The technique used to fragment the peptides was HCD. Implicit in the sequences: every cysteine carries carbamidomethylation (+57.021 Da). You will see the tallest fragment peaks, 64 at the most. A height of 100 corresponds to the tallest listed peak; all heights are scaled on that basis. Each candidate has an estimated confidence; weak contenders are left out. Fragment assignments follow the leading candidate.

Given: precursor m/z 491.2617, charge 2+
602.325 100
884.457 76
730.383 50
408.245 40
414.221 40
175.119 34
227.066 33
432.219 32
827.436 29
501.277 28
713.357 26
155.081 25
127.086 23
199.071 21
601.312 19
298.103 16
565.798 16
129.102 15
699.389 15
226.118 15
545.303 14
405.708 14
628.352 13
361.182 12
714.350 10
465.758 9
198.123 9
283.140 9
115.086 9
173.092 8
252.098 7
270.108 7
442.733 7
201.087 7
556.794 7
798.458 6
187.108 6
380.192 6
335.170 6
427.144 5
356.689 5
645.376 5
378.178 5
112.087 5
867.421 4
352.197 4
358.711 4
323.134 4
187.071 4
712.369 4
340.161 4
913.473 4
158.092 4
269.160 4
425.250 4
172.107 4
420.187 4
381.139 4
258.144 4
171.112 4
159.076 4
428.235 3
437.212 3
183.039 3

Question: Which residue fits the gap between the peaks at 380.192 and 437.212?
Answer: The gap equals 57.020 and corresponds to glycine (G), which has a residue mass of 57.021.

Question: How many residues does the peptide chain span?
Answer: 10 residues.

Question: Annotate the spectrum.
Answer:
175.119,y(1) +R
361.182,y(3) +GQ[Deamidated]
432.219,y(4) +A
545.303,y(5) +I
602.325,y(6) +G
730.383,y(7) +Q
827.436,y(8) +P
414.221,y(8)(2+)
884.457,y(9) +G
442.733,y(9)(2+)
155.081,b(2) +PG
380.192,b(4) +PQ
437.212,b(5) +G
158.092,y(1)-NH3
713.357,y(7)-NH3
405.708,y(8)-NH3(2+)
420.187,b(5)-NH3
127.086,a(2)
352.197,a(4)
159.076,GQ[Deamidated]-CO internal
171.112,GI internal
187.071,GQ[Deamidated] internal
198.123,PQ-CO internal
226.118,PQ internal
283.140,GPQ internal
340.161,GPQG internal
112.087,immonium R-NH3

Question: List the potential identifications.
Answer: PGPQGIAGQ[Deamidated]R
ID confidence: 90%
Not ruled out: PGPQGLAGQ[Deamidated]R - 10%
I/L variants: identical fragment masses.

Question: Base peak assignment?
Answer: The signal at m/z 602.325 corresponds to y(6), namely the last 6 residues (GIAGQR), charge 1+.

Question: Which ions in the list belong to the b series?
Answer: b2, b4 and b5.